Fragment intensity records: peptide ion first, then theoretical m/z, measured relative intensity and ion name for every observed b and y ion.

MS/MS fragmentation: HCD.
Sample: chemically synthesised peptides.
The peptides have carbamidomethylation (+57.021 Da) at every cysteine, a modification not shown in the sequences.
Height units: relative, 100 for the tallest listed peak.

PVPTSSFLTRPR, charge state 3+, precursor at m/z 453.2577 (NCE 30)
175.119|2 <y1+>
197.128|9 <b2+>
272.172|3 <y2+>
438.756|1 <y7++>
482.272|7 <y8++>
529.320|1 <y4+>
532.796|14 <y9++>
581.322|100 <y10++>
630.857|4 <y11++>
642.405|1 <y5+>
963.537|1 <y8+>

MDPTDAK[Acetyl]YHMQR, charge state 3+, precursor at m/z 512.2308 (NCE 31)
175.119|17 <y1+>
247.075|20 <b2+>
286.142|12 <y4++>
303.178|5 <y2+>
434.218|20 <y3+>
452.727|9 <y6++>
488.245|26 <y7++>
545.759|38 <y8++>
571.277|28 <y4+>
596.282|86 <y9++>
644.809|100 <y10++>
702.322|12 <y11++>
734.340|33 <y5+>
904.446|11 <y6+>
975.483|12 <y7+>
1090.510|17 <y8+>
1191.557|9 <y9+>

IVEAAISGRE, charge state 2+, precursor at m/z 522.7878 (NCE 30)
213.160|39 <b2+>
342.202|14 <b3+>
361.183|9 <y3+>
413.239|8 <b4+>
448.215|30 <y4+>
484.277|5 <b5+>
561.299|27 <y5+>
632.336|28 <y6+>
703.373|42 <y7+>
832.416|100 <y8+>
931.484|12 <y9+>

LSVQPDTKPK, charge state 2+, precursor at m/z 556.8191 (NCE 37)
147.113|3 <y1+>
201.123|27 <b2+>
244.166|35 <y2+>
300.192|4 <b3+>
343.198|6 <y6++>
372.261|8 <y3+>
428.250|3 <b4+>
473.308|27 <y4+>
500.277|2 <y9++>
588.335|7 <y5+>
685.388|100 <y6+>
813.446|4 <y7+>
912.515|7 <y8+>
999.547|6 <y9+>

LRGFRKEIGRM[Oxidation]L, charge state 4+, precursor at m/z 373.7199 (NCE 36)
132.102|7 <y1+>
270.192|13 <b2+>
296.512|20 <b7+++>
315.695|44 <b5++>
327.214|15 <b3+>
334.207|4 <b8+++>
340.199|2 <y8+++>
353.214|5 <b9+++>
379.743|100 <b6++>
405.247|100 <b10+++>
444.264|64 <b7++>
454.259|4 <b11+++>
474.282|9 <b4+>
492.260|36 <y4+>
500.806|4 <b8++>
529.317|27 <b9++>
630.383|7 <b5+>

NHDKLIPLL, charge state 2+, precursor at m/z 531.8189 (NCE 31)
132.102|21 <y1+>
245.186|26 <y2+>
252.109|42 <b2+>
342.239|100 <y3+>
367.136|17 <b3+>
409.730|77 <b7++>
466.272|11 <b8++>
474.797|7 <y8++>
495.231|10 <b4+>
608.315|48 <b5+>
721.399|95 <b6+>
811.529|9 <y7+>
818.452|13 <b7+>

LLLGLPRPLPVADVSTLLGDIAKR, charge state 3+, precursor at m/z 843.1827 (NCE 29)
175.119|12 <y1+>
227.175|38 <b2+>
340.259|4 <b3+>
374.251|4 <y3+>
386.737|12 <y7++>
397.281|21 <b4+>
443.279|4 <y8++>
487.335|17 <y4+>
493.803|8 <y9++>
510.365|17 <b5+>
537.319|12 <y10++>
586.854|4 <y11++>
602.362|12 <y5+>
620.911|4 <b12++>
644.367|4 <y12++>
659.383|100 <y6+>
678.424|38 <b13++>
679.886|8 <y13++>
727.958|21 <b14++>
771.474|8 <b15++>
772.468|79 <y7+>
821.998|4 <b16++>
885.552|29 <y8+>
973.656|12 <b9+>
986.599|29 <y9+>
1009.591|29 <y19++>
1073.631|58 <y10+>
1094.644|21 <y21++>
1151.186|38 <y22++>
1169.777|8 <b11+>
1172.700|4 <y11+>
1240.814|8 <b12+>
1287.727|8 <y12+>
1355.841|25 <b13+>
1454.909|8 <b14+>

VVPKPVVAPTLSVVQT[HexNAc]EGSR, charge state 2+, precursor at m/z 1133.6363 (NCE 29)
175.119|1 <y1+>
199.144|6 <b2+>
296.197|11 <b3+>
319.172|6 <y3+>
424.292|3 <b4+>
521.345|28 <b5+>
620.413|5 <b6+>
719.481|8 <b7+>
790.519|13 <b8+>
880.401|3 <y6+>
921.994|10 <y16++>
979.469|4 <y7+>
986.042|3 <y17++>
1034.568|100 <y18++>
1078.537|1 <y8+>
1084.102|5 <y19++>
1165.570|6 <y9+>
1188.735|1 <b12+>
1278.654|2 <y10+>
1476.754|50 <y12+>
1547.791|24 <y13+>
1646.859|11 <y14+>
1745.928|1 <y15+>
1842.981|30 <y16+>

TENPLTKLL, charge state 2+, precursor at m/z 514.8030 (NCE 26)
132.102|18 <y1+>
231.098|100 <b2+>
245.186|10 <y2+>
342.736|13 <y6++>
345.140|34 <b3+>
373.281|12 <y3+>
392.714|4 <b7++>
399.758|45 <y7++>
442.193|3 <b4+>
449.256|14 <b8++>
464.279|3 <y8++>
474.329|14 <y4+>
587.413|7 <y5+>
656.325|8 <b6+>
684.465|94 <y6+>
784.420|8 <b7+>
798.508|65 <y7+>
897.504|18 <b8+>
927.551|2 <y8+>

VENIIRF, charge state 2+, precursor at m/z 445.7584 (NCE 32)
166.086|30 <y1+>
229.118|22 <b2+>
322.187|13 <y2+>
343.161|8 <b3+>
435.271|30 <y3+>
548.355|19 <y4+>
662.398|100 <y5+>
791.441|44 <y6+>

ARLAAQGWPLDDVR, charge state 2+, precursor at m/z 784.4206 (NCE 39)
175.119|37 <y1+>
228.146|6 <b2+>
274.187|100 <y2+>
389.214|13 <y3+>
412.267|2 <b4+>
483.304|4 <b5+>
611.362|3 <b6+>
668.384|9 <b7+>
697.365|2 <b13++>
714.378|9 <y6+>
854.463|11 <b8+>
900.457|3 <y7+>
957.479|8 <y8+>
1064.600|2 <b10+>
1085.537|2 <y9+>
1156.575|4 <y10+>
1179.627|13 <b11+>
1227.612|4 <y11+>
1294.654|29 <b12+>
1340.696|4 <y12+>

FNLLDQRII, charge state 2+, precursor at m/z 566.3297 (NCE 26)
132.102|3 <y1+>
245.186|3 <y2+>
262.119|100 <b2+>
375.203|44 <b3+>
401.287|7 <y3+>
444.240|10 <b7++>
488.287|5 <b4+>
492.795|2 <y8++>
500.782|5 <b8++>
529.346|36 <y4+>
603.314|3 <b5+>
644.373|89 <y5+>
757.457|76 <y6+>
870.541|59 <y7+>
887.473|6 <b7+>
984.584|11 <y8+>
1000.557|3 <b8+>